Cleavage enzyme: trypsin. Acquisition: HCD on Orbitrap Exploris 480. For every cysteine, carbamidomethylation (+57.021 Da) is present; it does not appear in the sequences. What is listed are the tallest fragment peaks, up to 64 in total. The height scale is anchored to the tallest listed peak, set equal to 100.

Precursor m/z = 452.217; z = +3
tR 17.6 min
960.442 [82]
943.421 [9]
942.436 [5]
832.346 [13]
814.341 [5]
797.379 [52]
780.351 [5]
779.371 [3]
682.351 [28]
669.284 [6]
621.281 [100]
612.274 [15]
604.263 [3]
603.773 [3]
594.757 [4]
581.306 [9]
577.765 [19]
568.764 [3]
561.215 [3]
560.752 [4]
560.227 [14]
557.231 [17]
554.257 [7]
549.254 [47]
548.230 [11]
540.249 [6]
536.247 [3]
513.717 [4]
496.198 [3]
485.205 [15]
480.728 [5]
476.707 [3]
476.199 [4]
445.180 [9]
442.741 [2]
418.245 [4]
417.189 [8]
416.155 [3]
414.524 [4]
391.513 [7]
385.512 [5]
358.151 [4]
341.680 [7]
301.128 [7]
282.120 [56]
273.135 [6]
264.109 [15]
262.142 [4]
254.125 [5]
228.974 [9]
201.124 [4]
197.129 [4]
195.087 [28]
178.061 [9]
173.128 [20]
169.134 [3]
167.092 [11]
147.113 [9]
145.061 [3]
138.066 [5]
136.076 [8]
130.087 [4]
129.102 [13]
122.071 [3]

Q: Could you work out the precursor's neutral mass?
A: Neutral mass = 3 × (m/z − 1.00728) = 1353.629 Da.

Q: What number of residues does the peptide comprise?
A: It has 11 residues.

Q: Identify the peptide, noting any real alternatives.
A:
- ISGHYDTYRDK (prob. 99%)

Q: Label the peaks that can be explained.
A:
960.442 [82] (y7)
943.421 [9] (y7-NH3)
942.436 [5] (y7-H2O)
832.346 [13] (n/a)
814.341 [5] (n/a)
797.379 [52] (y6)
780.351 [5] (y6-NH3)
779.371 [3] (y6-H2O)
682.351 [28] (y5)
669.284 [6] (n/a)
621.281 [100] (y10^2)
612.274 [15] (y10-H2O^2)
604.263 [3] (n/a)
603.773 [3] (n/a)
594.757 [4] (n/a)
581.306 [9] (y4)
577.765 [19] (y9^2)
568.764 [3] (y9-H2O^2)
561.215 [3] (n/a)
560.752 [4] (n/a)
560.227 [14] (n/a)
557.231 [17] (n/a)
554.257 [7] (n/a)
549.254 [47] (y8^2)
548.230 [11] (n/a)
540.249 [6] (b5-H2O)
536.247 [3] (DTYR internal)
513.717 [4] (n/a)
496.198 [3] (n/a)
485.205 [15] (n/a)
480.728 [5] (y7^2)
476.707 [3] (n/a)
476.199 [4] (n/a)
445.180 [9] (n/a)
442.741 [2] (n/a)
418.245 [4] (y3)
417.189 [8] (n/a)
416.155 [3] (HYD internal)
414.524 [4] (y10^3)
391.513 [7] (n/a)
385.512 [5] (y9^3)
358.151 [4] (GHY internal)
341.680 [7] (y5^2)
301.128 [7] (HY internal)
282.120 [56] (SGH internal)
273.135 [6] (HY-CO internal)
264.109 [15] (SGH-H2O internal)
262.142 [4] (y2)
254.125 [5] (n/a)
228.974 [9] (n/a)
201.124 [4] (b2)
197.129 [4] (n/a)
195.087 [28] (GH internal)
178.061 [9] (n/a)
173.128 [20] (a2)
169.134 [3] (n/a)
167.092 [11] (GH-CO internal)
147.113 [9] (y1)
145.061 [3] (SG internal)
138.066 [5] (n/a)
136.076 [8] (Y immonium)
130.087 [4] (y1-NH3)
129.102 [13] (y1-H2O)
122.071 [3] (n/a)